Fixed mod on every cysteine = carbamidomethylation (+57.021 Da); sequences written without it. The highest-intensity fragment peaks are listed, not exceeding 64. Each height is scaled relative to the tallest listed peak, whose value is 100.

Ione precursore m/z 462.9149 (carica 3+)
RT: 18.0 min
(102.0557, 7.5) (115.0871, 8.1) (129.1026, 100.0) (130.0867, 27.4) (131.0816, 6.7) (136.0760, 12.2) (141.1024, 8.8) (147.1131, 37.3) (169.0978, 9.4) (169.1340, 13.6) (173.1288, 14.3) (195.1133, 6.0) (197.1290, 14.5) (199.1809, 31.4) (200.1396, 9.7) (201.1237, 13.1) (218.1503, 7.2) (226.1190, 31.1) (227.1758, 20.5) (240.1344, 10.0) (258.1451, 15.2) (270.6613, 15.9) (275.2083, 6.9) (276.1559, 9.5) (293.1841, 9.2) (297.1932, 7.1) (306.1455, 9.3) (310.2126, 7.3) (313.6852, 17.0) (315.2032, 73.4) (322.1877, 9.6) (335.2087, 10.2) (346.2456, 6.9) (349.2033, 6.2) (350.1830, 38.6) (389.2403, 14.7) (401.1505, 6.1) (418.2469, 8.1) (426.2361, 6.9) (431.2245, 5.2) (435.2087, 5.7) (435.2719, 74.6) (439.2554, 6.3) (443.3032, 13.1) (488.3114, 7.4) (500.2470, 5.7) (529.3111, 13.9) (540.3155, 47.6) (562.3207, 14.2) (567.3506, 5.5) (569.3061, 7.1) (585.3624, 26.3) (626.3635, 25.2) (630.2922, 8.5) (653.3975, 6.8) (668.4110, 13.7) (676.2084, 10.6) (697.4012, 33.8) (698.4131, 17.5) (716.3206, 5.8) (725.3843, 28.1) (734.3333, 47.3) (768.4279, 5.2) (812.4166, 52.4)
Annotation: [(129.1026, "y1-H2O+"), (130.0867, "y1-NH3+"), (147.1131, "y1+"), (200.1396, "b2+"), (201.1237, "y2-NH3+"), (218.1503, "y2+"), (270.6613, "y5++"), (297.1932, "y3-H2O+"), (315.2032, "y3+"), (426.2361, "y4-NH3+"), (431.2245, "b5+"), (500.2470, "b6-H2O+"), (540.3155, "y5+"), (653.3975, "y6+"), (716.3206, "b8-H2O+"), (734.3333, "b8+"), (768.4279, "y7+")]
Sequence: KASGSSTDLPQPAK
Estimated confidence: 99%
Molecular formula: C58H99N17O22; Calculated mass: 1385.7151 Da; Matched intensity: 37%; Precursor neutral mass: 1385.723 Da

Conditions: The material is from Ursus arctos arctos. Plasma proteomics of wild subadult Scandinavian brown bears sampled during hibernation (winter) and in the active state (summer). Paired winter and summer samples from the same bears allow identification of proteins linked to hibernation physiology. The sample: material: blood plasma (EDTA); extract: 50K MWCO filter permeate. The peptides come from proteins digested with trypsin. Run on Q Exactive HF, fragmented with HCD.